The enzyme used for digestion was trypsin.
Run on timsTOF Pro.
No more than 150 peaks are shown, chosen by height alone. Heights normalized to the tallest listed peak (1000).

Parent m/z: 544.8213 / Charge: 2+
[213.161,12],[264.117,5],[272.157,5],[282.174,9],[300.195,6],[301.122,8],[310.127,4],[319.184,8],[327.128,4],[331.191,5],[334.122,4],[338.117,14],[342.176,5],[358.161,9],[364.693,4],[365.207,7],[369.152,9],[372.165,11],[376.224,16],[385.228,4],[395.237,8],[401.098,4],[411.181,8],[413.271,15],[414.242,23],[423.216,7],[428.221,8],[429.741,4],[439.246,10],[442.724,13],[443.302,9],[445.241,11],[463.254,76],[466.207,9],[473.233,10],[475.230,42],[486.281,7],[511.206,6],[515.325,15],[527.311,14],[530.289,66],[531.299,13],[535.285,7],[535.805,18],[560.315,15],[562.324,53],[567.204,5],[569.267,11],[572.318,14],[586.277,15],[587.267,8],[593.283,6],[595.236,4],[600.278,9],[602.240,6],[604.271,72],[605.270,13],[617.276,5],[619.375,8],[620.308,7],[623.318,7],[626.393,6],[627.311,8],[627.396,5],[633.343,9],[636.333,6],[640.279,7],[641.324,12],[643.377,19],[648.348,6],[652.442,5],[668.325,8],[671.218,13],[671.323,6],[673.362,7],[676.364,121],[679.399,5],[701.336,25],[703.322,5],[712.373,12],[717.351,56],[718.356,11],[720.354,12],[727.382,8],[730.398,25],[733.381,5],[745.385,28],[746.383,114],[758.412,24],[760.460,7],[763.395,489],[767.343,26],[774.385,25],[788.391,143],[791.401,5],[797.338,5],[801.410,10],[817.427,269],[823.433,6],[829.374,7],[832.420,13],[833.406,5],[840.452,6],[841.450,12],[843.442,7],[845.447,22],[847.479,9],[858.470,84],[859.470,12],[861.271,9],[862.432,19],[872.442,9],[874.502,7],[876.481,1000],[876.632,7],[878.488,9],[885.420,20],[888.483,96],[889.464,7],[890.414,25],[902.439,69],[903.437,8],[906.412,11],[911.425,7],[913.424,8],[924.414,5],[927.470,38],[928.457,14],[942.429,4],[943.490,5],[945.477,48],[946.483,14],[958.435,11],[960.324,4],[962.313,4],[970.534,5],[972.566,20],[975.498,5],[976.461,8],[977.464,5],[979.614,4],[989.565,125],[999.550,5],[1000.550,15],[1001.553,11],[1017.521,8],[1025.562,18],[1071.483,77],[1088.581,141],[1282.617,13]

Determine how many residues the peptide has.
Residue count: 11.

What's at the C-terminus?
That is lysine (K).

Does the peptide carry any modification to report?
No, none to report.

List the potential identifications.
VILSNVSGTAK
Estimated probability: 0.99

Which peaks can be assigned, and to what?
y4 (376.224), y5 (463.254), y6 (562.324), y7 (676.364), y8 (763.395), y9 (876.481), y10 (989.565), b2 (213.161), b4 (413.271), b5 (527.311), b6 (626.393), y5-H2O (445.241), y8-H2O (745.385), y8-NH3 (746.383), y9-H2O (858.470), y9-H2O++ (429.741), y10-H2O++ (486.281), prec-H2O++ (535.805), b6 isotope (627.396), y9-H2O isotope (859.470)